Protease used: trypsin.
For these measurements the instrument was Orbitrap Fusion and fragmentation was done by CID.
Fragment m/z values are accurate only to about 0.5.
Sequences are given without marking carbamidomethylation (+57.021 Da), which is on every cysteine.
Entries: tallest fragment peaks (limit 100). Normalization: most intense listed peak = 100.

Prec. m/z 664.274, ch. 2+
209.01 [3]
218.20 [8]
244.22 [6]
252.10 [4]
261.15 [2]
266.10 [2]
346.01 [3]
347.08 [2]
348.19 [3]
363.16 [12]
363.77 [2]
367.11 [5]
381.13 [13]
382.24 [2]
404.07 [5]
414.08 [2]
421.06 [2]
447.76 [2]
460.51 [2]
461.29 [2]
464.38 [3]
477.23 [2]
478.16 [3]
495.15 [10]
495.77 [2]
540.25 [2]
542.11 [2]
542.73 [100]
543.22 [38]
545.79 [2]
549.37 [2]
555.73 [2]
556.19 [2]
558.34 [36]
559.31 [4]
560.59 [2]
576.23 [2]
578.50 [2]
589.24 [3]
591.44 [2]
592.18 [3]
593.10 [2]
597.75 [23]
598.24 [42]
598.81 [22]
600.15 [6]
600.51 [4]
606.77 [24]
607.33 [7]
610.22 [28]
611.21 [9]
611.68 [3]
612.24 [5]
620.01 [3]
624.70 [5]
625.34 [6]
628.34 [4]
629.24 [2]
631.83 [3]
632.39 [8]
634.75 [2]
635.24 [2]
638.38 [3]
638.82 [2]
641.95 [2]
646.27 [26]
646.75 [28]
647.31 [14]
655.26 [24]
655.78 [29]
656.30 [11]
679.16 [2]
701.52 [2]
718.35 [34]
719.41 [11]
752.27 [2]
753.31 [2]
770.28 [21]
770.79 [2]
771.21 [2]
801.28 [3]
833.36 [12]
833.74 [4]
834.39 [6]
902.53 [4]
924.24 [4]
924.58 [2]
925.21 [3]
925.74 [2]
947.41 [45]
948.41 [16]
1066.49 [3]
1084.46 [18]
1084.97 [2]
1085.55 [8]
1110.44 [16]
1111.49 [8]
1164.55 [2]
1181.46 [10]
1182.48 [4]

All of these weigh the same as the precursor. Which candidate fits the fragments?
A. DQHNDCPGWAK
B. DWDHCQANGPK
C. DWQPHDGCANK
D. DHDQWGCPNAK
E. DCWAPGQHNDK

Answer: A
Count of matched b and y ions: 20 for A, 6 for B, 6 for C, 9 for D and 4 for E.

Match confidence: very high, 99%
Fragment annotation: 218.20 (y2), 461.29 (y4), 558.34 (y5), 718.35 (y6), 833.36 (y7), 947.41 (y8), 1084.46 (y9), 542.73 (y9²⁺), 606.77 (y10²⁺), 244.22 (b2), 381.13 (b3), 495.15 (b4), 610.22 (b5), 770.28 (b6), 924.24 (b8), 1110.44 (b9), 1181.46 (b10), 1066.49 (y9-H2O), 597.75 (y10-H2O²⁺), 363.16 (b3-H2O), 477.23 (b4-H2O), 478.16 (b4-NH3), 592.18 (b5-H2O), 752.27 (b6-H2O), 753.31 (b6-NH3), 655.26 (prec-H2O²⁺), 382.24 (b3 isotope), 559.31 (y5 isotope), 611.21 (b5 isotope), 719.41 (y6 isotope), 948.41 (y8 isotope), 1111.49 (b9 isotope), 1182.48 (b10 isotope)